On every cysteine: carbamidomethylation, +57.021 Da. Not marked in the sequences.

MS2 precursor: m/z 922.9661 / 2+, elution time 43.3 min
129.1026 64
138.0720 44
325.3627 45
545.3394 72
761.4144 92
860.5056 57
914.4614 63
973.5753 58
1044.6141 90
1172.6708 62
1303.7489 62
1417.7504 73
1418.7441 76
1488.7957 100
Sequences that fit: {"NNQANMQALVTDLREK": 0.90}
Modified residues: none | Elemental formula: C75H129N25O27S | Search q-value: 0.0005 | Neutral mass: 1843.918 Da | Stretches of unproven order: N1-Q3, N5-M6, L9-V10, T11-D12, L13-K16
Interpreted peaks: [(129.10, "y1-H2O"), (545.34, "y4"), (761.41, "y6"), (914.46, "prec-NH3++"), (973.58, "y8"), (1044.61, "y9"), (1172.67, "y10"), (1417.75, "y12"), (1418.74, "y12 M+1"), (1488.80, "y13")]

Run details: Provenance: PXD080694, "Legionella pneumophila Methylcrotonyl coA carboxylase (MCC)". Species in the dataset: Legionella pneumophila subsp. pneumophila and Legionella pneumophila subsp. pneumophila str. Philadelphia 1. The sample: strain: Philadelphia 1 (ATCC 33152); extract: StrepXT affinity purification, SDS-PAGE gel band. The proteins underwent trypsin digestion. Run on Orbitrap Exploris 240.